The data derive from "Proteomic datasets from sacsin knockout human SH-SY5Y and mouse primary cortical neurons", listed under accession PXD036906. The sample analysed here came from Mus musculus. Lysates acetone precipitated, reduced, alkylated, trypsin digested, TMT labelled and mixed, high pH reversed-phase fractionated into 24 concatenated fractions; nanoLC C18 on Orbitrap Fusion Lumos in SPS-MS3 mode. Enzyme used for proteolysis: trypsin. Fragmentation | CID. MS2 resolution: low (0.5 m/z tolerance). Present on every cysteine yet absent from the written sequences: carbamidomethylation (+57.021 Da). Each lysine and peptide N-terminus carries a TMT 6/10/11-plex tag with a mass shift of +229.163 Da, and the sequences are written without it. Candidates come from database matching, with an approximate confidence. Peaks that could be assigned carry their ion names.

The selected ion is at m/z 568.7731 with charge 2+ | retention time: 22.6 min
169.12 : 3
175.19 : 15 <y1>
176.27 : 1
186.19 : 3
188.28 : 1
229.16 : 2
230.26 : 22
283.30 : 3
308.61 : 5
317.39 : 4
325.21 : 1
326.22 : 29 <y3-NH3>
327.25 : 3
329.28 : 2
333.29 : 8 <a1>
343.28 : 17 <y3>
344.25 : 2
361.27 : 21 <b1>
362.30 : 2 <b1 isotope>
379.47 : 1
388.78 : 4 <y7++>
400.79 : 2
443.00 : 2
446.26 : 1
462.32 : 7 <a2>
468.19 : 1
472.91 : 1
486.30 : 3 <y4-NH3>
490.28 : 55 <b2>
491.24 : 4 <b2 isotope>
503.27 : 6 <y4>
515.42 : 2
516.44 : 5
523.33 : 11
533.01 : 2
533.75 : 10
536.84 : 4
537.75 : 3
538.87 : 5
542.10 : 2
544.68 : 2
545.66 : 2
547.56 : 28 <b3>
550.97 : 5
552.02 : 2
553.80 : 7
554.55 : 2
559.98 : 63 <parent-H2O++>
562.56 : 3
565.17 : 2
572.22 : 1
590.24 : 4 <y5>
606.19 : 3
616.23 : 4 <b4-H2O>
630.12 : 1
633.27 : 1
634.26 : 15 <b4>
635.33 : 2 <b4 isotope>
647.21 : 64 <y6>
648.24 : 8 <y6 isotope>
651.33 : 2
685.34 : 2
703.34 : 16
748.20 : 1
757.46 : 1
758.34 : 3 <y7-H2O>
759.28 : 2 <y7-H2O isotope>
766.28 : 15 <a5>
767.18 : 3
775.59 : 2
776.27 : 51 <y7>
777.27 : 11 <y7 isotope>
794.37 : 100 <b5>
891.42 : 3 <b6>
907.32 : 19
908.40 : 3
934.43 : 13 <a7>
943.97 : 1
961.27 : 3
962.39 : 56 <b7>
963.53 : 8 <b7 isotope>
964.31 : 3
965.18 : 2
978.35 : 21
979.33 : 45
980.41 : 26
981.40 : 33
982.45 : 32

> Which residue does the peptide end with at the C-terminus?
R, that is, arginine.

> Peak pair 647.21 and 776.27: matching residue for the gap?
The gap comes to 129.06. The residue that fits is glutamate (E), residue mass 129.04.

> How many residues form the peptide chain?
Length: 8 residues.

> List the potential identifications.
MEGSCPAR
Est. probability: 99%
Other contenders: none close

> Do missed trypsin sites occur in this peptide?
No missed sites.